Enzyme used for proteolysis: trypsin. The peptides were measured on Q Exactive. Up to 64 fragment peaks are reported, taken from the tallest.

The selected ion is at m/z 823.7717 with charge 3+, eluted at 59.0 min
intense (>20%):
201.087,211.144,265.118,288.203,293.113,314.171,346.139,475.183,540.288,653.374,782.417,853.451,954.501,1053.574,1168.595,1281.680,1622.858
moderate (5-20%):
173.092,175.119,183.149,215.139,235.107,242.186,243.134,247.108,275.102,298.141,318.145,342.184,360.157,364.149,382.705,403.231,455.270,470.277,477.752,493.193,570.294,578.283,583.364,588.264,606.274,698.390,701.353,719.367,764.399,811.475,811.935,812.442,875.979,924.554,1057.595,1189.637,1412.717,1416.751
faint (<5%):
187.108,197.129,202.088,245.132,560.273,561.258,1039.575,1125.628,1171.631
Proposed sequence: EYAELLKPLMLDVTAELHDLR (99%)
Formula: C111H181N27O34S
Calculated monoisotopic mass: 2468.2985 Da
Error: -2.1 ppm
Intensity explained: 90%
Backbone bonds with an ion: 18 of 20
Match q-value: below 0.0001
Neutral mass: 2468.293 Da
Order taken from the database: E1-Y2, P8-L9
Assigned peaks:
175.119 → y1
288.203 → y2
403.231 → y3
540.288 → y4
653.374 → y5
782.417 → y6
853.451 → y7
954.501 → y8
477.752 → y8++
1053.574 → y9
1168.595 → y10
1281.680 → y11
1412.717 → y12
1622.858 → y14
811.935 → y14++
875.979 → y15++
293.113 → b2
364.149 → b3
493.193 → b4
606.274 → b5
719.367 → b6
1057.595 → b9
1416.751 → b12
764.399 → y6-H2O
382.705 → y6-H2O++
275.102 → b2-H2O
346.139 → b3-H2O
475.183 → b4-H2O
588.264 → b5-H2O
701.353 → b6-H2O
1039.575 → b9-H2O
265.118 → a2
578.283 → a5
173.092 → int(TA)
183.149 → int(PL-CO)
201.087 → int(AE)
211.144 → int(PL)
215.139 → int(EL-CO)
235.107 → int(YA)
242.186 → int(LK)
243.134 → int(EL)
245.132 → int(LM)
314.171 → int(AEL)
342.184 → int(PLM)
360.157 → int(MLD)
455.270 → int(PLML)
470.277 → int(KPLM)
570.294 → int(PLMLD)
202.088 → int(AE) iso1